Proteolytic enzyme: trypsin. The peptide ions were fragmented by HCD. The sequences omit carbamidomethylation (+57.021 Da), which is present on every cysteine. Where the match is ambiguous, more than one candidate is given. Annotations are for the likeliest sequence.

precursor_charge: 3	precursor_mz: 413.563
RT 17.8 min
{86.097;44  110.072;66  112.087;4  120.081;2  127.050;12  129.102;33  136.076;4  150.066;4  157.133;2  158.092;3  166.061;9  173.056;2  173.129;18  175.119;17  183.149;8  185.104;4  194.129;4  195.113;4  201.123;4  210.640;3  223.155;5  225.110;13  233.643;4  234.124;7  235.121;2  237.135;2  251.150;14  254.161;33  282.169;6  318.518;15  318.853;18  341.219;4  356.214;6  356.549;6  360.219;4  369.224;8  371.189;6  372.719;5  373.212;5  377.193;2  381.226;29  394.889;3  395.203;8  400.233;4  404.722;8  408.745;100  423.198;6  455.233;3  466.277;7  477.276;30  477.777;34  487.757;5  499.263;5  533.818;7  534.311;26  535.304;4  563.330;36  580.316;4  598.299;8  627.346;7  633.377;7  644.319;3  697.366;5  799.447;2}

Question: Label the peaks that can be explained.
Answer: y1 +R = 175.119; y3 +PP = 369.224; y4 +P = 466.277; y4++ = 233.643; y5 +P = 563.330; y5++ = 282.169; y6++ +R = 360.219; y7++ +P = 408.745; y8++ +H = 477.276; y8+++ = 318.518; y9++ +I = 533.818; y9+++ = 356.214; b2 +GD = 173.056; b4 +IH = 423.198; y1-NH3 = 158.092; y2-H2O = 254.161; y7-NH3++ = 400.233; a4 = 395.203; int. PP = 195.113; int. IH-CO = 223.155; int. HP = 235.121; int. IH = 251.150; imm(L/I) = 86.097; imm(H) = 110.072; imm(R-NH3) = 112.087; y8+++ isotope = 318.853; y9+++ isotope = 356.549; y8++ isotope = 477.777

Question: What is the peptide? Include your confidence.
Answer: GDIHPRPPPPR (near certain, 99%)